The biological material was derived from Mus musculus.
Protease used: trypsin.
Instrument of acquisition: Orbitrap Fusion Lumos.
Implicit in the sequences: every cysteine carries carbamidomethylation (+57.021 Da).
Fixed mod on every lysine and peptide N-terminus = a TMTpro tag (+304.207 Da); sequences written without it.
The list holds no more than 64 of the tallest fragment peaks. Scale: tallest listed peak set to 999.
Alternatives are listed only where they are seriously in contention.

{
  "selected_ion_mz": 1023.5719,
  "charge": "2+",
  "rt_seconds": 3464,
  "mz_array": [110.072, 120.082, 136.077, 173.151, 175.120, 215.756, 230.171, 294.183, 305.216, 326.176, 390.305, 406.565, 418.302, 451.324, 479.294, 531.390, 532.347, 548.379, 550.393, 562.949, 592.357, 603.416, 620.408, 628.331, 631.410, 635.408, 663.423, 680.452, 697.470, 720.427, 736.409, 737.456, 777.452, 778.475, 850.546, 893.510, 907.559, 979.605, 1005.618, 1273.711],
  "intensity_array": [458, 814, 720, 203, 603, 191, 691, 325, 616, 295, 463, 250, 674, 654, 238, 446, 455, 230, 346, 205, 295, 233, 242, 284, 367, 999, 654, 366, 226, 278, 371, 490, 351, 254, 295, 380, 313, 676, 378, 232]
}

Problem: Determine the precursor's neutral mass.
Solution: From (m/z − 1.00728) × 2 we get 2045.129 Da.

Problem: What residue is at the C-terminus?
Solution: K (lysine).

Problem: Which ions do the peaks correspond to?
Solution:
- y1 +K, 451.324
- y3 +PS, 635.408
- b1 +I, 418.302
- b2 +N, 532.347
- b3 +V, 631.410
- b4 +F, 778.475
- b5 +D, 893.510
- a1, 390.305
- a3, 603.416
- Imm-F, 120.082
- tag ion, 305.216

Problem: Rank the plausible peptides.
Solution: INVFDFGQWPSK [0.99]

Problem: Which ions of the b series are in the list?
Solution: b1, b2, b3, b4 and b5.

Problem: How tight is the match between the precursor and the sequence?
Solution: The mass error is +3.0 ppm, as the calculated m/z is 1023.5688.

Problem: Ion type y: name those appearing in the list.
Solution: y1 and y3.

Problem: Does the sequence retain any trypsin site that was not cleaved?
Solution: The peptide contains none.